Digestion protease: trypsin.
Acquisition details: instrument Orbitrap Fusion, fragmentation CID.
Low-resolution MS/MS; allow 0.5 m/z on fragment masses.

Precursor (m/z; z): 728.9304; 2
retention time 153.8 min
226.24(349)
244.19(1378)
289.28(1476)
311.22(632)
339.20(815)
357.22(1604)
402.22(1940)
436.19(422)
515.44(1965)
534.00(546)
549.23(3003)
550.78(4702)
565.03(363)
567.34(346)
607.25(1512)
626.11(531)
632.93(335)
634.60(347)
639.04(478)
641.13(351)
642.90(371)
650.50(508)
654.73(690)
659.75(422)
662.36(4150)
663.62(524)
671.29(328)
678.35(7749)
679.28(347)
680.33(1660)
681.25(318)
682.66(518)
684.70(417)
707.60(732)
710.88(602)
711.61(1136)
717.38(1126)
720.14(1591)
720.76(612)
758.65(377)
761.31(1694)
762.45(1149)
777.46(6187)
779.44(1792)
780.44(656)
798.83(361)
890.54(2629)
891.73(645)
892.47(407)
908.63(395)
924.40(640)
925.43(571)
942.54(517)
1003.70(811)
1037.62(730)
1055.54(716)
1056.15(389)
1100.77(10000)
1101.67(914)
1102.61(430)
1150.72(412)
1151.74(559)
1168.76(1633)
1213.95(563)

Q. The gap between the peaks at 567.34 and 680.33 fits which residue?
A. The two peaks differ by 112.99; this matches leucine or isoleucine (L/I), residue mass 113.08.

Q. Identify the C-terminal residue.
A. Arginine, symbol R.

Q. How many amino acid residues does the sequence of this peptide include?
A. Its length is 12 residues.

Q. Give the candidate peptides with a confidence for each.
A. ENLPLIVYLLNR [0.99]

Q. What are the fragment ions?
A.
289.28,y2
402.22,y3
515.44,y4
678.35,y5
777.46,y6
890.54,y7
1003.70,y8
1100.77,y9
550.78,y9²⁺
1213.95,y10
607.25,y10²⁺
244.19,b2
357.22,b3
567.34,b5
680.33,b6
779.44,b7
942.54,b8
1055.54,b9
1168.76,b10
226.24,b2-H2O
339.20,b3-H2O
436.19,b4-H2O
549.23,b5-H2O
662.36,b6-H2O
761.31,b7-H2O
1037.62,b9-H2O
1150.72,b10-H2O
1151.74,b10-NH3
720.14,precursor-H2O²⁺
679.28,y5 isotope
681.25,b6 isotope
780.44,b7 isotope
891.73,y7 isotope
1101.67,y9 isotope

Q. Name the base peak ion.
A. m/z 1100.77 is assigned as y9, that is, the last 9 residues (PLIVYLLNR), charge 1+.

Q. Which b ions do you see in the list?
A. b2, b3, b5, b6, b7, b8, b9 and b10.

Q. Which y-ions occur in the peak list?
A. y2, y3, y4, y5, y6, y7, y8, y9 and y10.